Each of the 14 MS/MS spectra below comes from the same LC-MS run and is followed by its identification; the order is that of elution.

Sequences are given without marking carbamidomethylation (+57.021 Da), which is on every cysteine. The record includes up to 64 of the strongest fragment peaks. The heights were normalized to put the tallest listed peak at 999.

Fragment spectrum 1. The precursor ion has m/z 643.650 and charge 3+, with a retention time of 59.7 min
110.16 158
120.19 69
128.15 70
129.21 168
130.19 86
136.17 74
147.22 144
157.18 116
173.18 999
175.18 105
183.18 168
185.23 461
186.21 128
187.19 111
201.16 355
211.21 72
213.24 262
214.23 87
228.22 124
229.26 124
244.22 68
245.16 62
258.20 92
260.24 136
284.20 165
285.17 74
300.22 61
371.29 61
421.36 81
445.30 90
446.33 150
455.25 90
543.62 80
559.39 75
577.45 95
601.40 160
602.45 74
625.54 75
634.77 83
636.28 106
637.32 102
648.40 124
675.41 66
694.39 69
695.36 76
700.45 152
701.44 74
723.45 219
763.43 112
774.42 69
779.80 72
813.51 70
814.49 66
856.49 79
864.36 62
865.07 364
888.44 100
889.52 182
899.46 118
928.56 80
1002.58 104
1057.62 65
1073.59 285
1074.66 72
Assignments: 110.16 [imm. H] | 129.21 [y1-H2O] | 147.22 [y1] | 173.18 [a2] | 183.18 [b2-H2O] | 201.16 [b2] | 258.20 [b3] | 260.24 [y2] | 446.33 [y4] | 559.39 [y5-H2O] | 577.45 [y5] | 648.40 [y6] | 723.45 [y13 2+] | 763.43 [y7] | 779.80 [y14 2+] | 865.07 [y16 2+]
Likeliest peptide: SIGLIHQDNSTDAMGEIK (confident)
Modified residues: none
Calculated monoisotopic mass: 1927.9309 Da

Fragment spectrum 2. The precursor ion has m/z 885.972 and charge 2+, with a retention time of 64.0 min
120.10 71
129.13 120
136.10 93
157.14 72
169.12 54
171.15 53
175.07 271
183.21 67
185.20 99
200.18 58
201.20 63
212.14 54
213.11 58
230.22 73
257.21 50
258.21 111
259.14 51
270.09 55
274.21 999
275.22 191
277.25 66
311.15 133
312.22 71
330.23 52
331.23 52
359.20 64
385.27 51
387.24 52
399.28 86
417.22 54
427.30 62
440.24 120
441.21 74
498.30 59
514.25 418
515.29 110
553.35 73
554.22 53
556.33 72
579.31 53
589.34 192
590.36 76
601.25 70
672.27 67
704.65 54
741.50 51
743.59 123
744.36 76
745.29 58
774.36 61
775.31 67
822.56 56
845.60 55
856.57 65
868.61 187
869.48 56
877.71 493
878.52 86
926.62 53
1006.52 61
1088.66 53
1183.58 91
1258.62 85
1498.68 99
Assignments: 129.13 [a1] | 157.14 [y1-H2O] | 175.07 [y1] | 257.21 [y2-NH3] | 270.09 [b2] | 274.21 [y2] | 399.28 [b3] | 514.25 [b4] | 515.29 [b4 isotope] | 553.35 [b5-H2O] | 589.34 [y5] | 590.36 [y5 isotope] | 775.31 [y7] | 1183.58 [y11-NH3]
Likeliest peptide: RLEDGQIIAADSIDVR (confident)
Modified residues: none
Calculated monoisotopic mass: 1769.9272 Da

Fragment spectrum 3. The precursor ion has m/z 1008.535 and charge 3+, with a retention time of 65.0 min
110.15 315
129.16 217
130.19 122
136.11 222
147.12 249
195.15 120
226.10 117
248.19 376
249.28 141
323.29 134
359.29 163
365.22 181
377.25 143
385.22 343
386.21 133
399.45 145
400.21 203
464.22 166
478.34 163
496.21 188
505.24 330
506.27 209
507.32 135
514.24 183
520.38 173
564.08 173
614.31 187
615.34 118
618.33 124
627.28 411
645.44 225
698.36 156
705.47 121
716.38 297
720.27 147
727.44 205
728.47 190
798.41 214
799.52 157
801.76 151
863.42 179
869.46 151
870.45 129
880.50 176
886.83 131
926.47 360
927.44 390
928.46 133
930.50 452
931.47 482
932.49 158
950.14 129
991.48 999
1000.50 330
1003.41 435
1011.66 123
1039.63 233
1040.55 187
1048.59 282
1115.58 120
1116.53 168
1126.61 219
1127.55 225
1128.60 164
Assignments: 110.15 [imm. H] | 129.16 [a1 or y1-H2O] | 136.11 [imm. Y] | 147.12 [y1] | 248.19 [y2] | 377.25 [y3] | 385.22 [b3] | 505.24 [y5] | 520.38 [b11 2+] | 564.08 [b12 2+] | 614.31 [b6] | 618.33 [y6] | 705.47 [y7] | 727.44 [b7] | 798.41 [b8] | 869.46 [b9] | 926.47 [b10] | 930.50 [y9] | 1039.63 [b11] | 1115.58 [y11] | 1126.61 [b12]
Likeliest peptide: RLDSAALAAGISPSYINAHGKPQSIGAETK (confident)
Modified residues: none
Calculated monoisotopic mass: 3022.5836 Da

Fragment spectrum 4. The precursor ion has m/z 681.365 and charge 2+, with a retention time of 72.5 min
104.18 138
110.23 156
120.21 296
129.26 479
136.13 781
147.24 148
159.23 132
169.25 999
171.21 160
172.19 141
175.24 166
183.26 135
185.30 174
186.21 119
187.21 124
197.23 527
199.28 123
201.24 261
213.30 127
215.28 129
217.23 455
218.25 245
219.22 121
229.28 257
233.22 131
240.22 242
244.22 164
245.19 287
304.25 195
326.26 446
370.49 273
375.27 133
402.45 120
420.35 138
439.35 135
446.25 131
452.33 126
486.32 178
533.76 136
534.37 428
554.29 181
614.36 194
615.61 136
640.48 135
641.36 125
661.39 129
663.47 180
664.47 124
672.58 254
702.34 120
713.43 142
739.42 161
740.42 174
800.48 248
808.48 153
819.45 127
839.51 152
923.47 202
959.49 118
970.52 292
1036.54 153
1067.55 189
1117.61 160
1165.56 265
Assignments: 120.21 [imm. F] | 129.26 [y1-H2O] | 147.24 [y1] | 217.23 [a2] | 244.22 [y2] | 245.19 [b2] | 486.32 [y5] | 534.37 [a5] | 614.36 [y6] | 672.58 [prec-H2O 2+] | 713.43 [y7] | 800.48 [y8] | 970.52 [y10] | 1117.61 [y11]
Likeliest peptide: MLFGLSVQGNAPK (confident)
Modified residues: none
Calculated monoisotopic mass: 1360.7173 Da

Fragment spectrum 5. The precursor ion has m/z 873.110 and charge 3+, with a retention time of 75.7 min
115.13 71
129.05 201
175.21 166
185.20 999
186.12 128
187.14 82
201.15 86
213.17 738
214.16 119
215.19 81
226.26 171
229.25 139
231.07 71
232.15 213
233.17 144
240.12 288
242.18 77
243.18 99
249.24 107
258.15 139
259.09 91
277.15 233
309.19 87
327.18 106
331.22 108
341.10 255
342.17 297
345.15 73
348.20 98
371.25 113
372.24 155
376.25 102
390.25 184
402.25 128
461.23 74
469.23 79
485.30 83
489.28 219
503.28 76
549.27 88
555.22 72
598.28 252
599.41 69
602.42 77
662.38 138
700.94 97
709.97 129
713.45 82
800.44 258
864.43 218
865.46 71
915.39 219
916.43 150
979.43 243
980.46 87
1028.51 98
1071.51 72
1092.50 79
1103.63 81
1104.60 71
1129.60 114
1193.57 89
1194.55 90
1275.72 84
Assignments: 175.21 [y1] | 185.20 [a2] | 213.17 [b2] | 232.15 [y2] | 331.22 [y3] | 342.17 [b3] | 402.25 [y4] | 461.23 [a4] | 489.28 [b4] | 549.27 [y5] | 602.42 [b5] | 662.38 [y6] | 700.94 [y13-H2O 2+] | 709.97 [y13 2+] | 864.43 [y8] | 865.46 [y8 isotope] | 979.43 [y9] | 980.46 [y9 isotope] | 1071.51 [b9] | 1092.50 [y10] | 1129.60 [y20-H2O 2+] | 1193.57 [y11 or b21 2+]
Likeliest peptide: IVEFIEKPDQPQTLDSDLM[Oxidation]AVGR (confident)
Modified residues: oxidation on M19
Calculated monoisotopic mass: 2616.3105 Da

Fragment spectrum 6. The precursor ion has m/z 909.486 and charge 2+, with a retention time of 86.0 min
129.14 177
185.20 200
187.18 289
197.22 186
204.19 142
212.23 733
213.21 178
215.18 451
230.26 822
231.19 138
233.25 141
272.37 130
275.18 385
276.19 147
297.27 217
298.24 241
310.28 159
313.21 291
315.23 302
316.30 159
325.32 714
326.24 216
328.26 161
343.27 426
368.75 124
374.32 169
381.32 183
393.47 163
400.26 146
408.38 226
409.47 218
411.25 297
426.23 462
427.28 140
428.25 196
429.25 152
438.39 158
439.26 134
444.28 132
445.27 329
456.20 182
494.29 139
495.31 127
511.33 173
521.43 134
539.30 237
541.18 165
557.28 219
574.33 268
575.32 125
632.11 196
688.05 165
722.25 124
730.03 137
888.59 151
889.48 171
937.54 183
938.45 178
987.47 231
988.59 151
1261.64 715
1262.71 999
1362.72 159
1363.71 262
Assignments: 129.14 [b2 or y1-H2O] | 187.18 [y2-NH3] | 204.19 [y2] | 212.23 [b3-H2O] | 230.26 [b3] | 275.18 [y3] | 315.23 [a4] | 325.32 [b4-H2O] | 343.27 [b4] | 374.32 [y4] | 428.25 [a5 or y5-NH3] | 445.27 [y5] | 456.20 [b5] | 539.30 [b6-H2O] | 557.28 [b6 or y6-NH3] | 574.33 [y6] | 575.32 [y6 isotope] | 937.54 [y9] | 1261.64 [y12] | 1362.72 [y13]
Likeliest peptide: GATLLTPNLSEFEAVAGK (confident)
Modified residues: none
Calculated monoisotopic mass: 1816.9571 Da

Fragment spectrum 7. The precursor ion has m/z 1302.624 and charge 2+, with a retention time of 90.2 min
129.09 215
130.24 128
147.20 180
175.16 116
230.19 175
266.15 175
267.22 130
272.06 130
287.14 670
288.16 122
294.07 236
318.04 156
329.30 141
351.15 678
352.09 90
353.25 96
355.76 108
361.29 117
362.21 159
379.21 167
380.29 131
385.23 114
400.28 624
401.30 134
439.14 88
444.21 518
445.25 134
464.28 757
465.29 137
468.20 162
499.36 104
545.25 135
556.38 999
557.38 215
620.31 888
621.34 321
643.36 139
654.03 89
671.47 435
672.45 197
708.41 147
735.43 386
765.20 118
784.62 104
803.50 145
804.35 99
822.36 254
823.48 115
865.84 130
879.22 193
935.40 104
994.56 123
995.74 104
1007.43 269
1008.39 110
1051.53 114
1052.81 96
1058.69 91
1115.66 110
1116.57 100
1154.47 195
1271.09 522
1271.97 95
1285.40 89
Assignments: 129.09 [y1-H2O] | 147.20 [y1] | 272.06 [b2] | 294.07 [y2] | 329.30 [b3] | 351.15 [y3] | 352.09 [y3 isotope] | 444.21 [b4] | 445.25 [b4 isotope] | 464.28 [y4] | 465.29 [y4 isotope] | 545.25 [b5] | 620.31 [y6] | 621.34 [y6 isotope] | 708.41 [b6] | 735.43 [y7] | 822.36 [b7] | 823.48 [b7 isotope] | 1007.43 [b9] | 1008.39 [b9 isotope] | 1058.69 [y10] | 1115.66 [y11] | 1154.47 [b10]
Likeliest peptide: DRGDTYNGQFFTSGPLIDGVLGM[Oxidation]K (confident)
Modified residues: oxidation on M23
Calculated monoisotopic mass: 2603.2326 Da

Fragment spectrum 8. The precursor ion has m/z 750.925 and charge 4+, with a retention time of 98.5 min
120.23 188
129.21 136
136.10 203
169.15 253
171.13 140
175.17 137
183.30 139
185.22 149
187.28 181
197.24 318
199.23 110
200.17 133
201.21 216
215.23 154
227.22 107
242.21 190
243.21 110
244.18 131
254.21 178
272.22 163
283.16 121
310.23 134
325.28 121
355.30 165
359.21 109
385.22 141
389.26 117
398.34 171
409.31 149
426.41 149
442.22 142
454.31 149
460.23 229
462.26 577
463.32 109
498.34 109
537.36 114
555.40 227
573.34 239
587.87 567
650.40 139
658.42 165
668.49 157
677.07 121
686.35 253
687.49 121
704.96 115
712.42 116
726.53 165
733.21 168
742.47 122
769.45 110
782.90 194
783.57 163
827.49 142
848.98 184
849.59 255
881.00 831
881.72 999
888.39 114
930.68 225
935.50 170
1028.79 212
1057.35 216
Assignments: 129.21 [y1-H2O] | 171.13 [b2-H2O] | 183.30 [y3 2+] | 200.17 [y2-H2O] | 242.21 [b3-H2O] | 389.26 [b4] | 442.22 [b5-H2O] | 460.23 [b5] | 462.26 [y4] | 463.32 [y4 isotope] | 573.34 [b6] | 587.87 [y16 3+] | 677.07 [y12 2+] | 686.35 [b7] | 687.49 [b7 isotope] | 726.53 [y13 2+] | 769.45 [y7] | 782.90 [y14 2+] | 881.00 [y16 2+] | 888.39 [b9] | 930.68 [y17 2+] | 1028.79 [y19 2+] | 1057.35 [y20 2+]
Likeliest peptide: TSAEAILTTGPVVPVIVVNKLEHAVPM[Oxidation]AK (confident)
Modified residues: oxidation on M27
Calculated monoisotopic mass: 2999.6729 Da

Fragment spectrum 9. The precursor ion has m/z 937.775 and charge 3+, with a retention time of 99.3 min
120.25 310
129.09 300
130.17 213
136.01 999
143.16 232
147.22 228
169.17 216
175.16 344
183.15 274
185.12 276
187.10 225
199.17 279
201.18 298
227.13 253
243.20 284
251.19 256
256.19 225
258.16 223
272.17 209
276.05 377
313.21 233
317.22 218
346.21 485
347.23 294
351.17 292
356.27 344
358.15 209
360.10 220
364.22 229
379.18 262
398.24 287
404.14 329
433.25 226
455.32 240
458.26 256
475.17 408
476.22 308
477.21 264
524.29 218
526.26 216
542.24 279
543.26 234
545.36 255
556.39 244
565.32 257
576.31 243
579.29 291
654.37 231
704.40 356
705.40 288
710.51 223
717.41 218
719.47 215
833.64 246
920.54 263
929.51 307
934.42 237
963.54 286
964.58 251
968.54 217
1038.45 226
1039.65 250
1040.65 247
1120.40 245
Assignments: 175.16 [y1] | 258.16 [b2-H2O] | 276.05 [b2] | 404.14 [b3] | 475.17 [b4] | 545.36 [y4] | 576.31 [y10 2+] | 717.41 [y6] | 719.47 [y13 2+] | 1038.45 [y9]
Likeliest peptide: DCQAVCDALNAVGQSALALHGDLEQR (fairly confident)
Modified residues: only the fixed ones
Calculated monoisotopic mass: 2810.3076 Da

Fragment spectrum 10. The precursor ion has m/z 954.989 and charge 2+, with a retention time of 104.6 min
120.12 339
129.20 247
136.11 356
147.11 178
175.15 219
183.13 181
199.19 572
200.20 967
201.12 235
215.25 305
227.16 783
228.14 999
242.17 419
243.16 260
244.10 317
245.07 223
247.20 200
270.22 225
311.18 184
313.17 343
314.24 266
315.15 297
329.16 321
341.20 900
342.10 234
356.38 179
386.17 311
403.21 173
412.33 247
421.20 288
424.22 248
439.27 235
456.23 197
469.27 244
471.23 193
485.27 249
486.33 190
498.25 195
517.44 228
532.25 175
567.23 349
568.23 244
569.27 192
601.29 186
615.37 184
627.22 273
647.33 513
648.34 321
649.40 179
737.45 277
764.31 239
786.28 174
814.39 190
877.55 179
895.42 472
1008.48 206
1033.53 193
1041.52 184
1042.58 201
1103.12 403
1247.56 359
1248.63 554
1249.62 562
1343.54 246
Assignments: 120.12 [imm. F] | 175.15 [y1] | 242.17 [b2] | 311.18 [b3-H2O] | 329.16 [b3] | 403.21 [y3-H2O] | 421.20 [y3] | 532.25 [y4-H2O] | 615.37 [y11-H2O 2+] | 647.33 [y5] | 1033.53 [b10-NH3] | 1247.56 [y11]
Likeliest peptide: LQSMMAPFSGLVPEVFR (fairly confident)
Modified residues: none
Calculated monoisotopic mass: 1907.9638 Da

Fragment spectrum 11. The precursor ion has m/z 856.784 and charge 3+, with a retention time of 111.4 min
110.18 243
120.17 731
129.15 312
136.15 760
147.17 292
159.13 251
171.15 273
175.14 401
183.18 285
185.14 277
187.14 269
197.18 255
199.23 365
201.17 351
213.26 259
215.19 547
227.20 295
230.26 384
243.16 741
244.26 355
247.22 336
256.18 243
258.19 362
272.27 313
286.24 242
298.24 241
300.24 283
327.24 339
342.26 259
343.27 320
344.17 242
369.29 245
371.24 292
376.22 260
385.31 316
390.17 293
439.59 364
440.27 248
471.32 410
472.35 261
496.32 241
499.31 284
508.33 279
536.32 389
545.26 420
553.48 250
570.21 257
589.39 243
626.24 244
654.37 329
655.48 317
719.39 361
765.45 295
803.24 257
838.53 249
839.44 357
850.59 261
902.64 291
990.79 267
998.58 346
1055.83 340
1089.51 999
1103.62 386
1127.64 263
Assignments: 175.14 [y1] | 230.26 [b2] | 327.24 [b3] | 545.26 [y10 2+] | 719.39 [y6] | 765.45 [b7] | 902.64 [y16 2+] | 1089.51 [y10]
Likeliest peptide: QTPPDLILLDLM[Oxidation]LPGTDGLTLCR (fairly confident)
Modified residues: oxidation on M12
Calculated monoisotopic mass: 2567.3339 Da

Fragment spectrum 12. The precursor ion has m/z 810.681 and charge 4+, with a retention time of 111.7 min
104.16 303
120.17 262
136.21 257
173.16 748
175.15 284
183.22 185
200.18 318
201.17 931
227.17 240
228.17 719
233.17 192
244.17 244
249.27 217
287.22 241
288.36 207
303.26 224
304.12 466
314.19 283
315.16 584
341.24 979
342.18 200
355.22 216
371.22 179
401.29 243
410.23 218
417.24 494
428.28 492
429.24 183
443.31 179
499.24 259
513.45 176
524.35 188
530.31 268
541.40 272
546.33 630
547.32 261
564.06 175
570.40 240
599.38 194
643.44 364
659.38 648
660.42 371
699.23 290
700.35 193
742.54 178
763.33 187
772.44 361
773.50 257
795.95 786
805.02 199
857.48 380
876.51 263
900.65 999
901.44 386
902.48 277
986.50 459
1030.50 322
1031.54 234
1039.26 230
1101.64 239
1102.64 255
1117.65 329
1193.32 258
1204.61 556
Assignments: 120.17 [imm. F] | 136.21 [imm. Y] | 173.16 [a2] | 183.22 [b2-H2O] | 201.17 [b2] | 227.17 [y2-NH3] | 244.17 [y2] | 314.19 [b3] | 341.24 [y3] | 410.23 [b4-H2O] | 428.28 [b4] | 429.24 [b4 isotope] | 499.24 [y5] | 513.45 [a5] | 524.35 [b5-NH3] | 541.40 [b5] | 564.06 [y10 2+] | 599.38 [y11 2+] | 763.33 [y7] | 795.95 [y22 3+] | 876.51 [y8] | 900.65 [y25 3+] | 1039.26 [y19 2+] | 1193.32 [y22 2+]
Likeliest peptide: TVINIPGCPPNPHNFLATVAHIITYGTPPK (confident)
Modified residues: only the fixed ones
Calculated monoisotopic mass: 3238.6961 Da

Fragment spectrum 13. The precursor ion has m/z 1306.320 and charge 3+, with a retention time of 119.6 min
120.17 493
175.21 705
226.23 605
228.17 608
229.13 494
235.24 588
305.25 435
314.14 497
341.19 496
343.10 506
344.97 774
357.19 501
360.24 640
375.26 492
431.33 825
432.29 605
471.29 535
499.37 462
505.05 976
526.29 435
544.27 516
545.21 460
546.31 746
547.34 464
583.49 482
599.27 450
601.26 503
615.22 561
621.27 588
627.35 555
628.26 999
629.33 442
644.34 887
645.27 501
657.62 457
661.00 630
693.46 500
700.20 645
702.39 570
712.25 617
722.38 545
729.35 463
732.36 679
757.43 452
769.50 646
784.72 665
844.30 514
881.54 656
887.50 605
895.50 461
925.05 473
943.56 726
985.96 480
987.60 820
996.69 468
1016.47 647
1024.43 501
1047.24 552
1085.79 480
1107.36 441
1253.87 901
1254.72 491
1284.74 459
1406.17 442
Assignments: 120.17 [imm. F] | 228.17 [y2-H2O] | 360.24 [y3] | 431.33 [y4] | 505.05 [b4] | 546.31 [y5] | 693.46 [y6] | 732.36 [b7] | 987.60 [y17 2+] | 1085.79 [y19 2+] | 1107.36 [b10] | 1406.17 [y25 2+]
Likeliest peptide: SEQCGGLEFVLTDTPIPVPHIAPVENLYFFDANVK (fairly confident)
Modified residues: only the fixed ones
Calculated monoisotopic mass: 3915.9393 Da

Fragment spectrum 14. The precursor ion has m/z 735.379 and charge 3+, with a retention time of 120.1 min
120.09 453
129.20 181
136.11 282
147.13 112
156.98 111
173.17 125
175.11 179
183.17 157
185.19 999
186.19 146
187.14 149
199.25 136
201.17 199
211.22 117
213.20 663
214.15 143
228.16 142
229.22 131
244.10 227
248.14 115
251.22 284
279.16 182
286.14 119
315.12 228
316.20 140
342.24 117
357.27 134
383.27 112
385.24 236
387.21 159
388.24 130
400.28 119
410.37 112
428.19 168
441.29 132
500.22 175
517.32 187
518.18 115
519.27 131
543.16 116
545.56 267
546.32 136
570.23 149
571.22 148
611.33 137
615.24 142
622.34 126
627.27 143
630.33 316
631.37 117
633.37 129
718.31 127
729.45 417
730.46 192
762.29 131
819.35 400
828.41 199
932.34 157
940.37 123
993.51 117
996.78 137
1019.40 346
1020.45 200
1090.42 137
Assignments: 120.09 [imm. F] | 147.13 [y1] | 185.19 [a2] | 213.20 [b2] | 248.14 [y2] | 383.27 [b4] | 385.24 [y3] | 410.37 [y7 2+] | 500.22 [y4] | 615.24 [y5] | 622.34 [b7-H2O] | 729.45 [prec-H2O 3+] | 762.29 [y6] | 819.35 [y7] | 932.34 [y8] | 996.78 [y19 2+] | 1019.40 [y9] | 1020.45 [y9 isotope]
Likeliest peptide: IVLGGEALDGFISLGFDDHTK (confident)
Modified residues: none
Calculated monoisotopic mass: 2203.1161 Da

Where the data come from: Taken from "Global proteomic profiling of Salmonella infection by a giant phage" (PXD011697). The sample was prepared from Salmonella phage SPN3US. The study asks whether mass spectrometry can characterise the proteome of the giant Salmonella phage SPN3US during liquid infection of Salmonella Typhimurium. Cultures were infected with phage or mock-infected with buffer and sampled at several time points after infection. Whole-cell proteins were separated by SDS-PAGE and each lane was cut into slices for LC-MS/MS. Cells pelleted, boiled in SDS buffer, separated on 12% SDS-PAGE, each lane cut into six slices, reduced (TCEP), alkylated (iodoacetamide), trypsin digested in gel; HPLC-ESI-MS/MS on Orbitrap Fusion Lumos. Sample conditions: material: cells; medium: M9CA medium with glucose. Proteolysis: trypsin. Analysis was carried out on Orbitrap Fusion Lumos. MS2 resolution: low (0.5 m/z tolerance).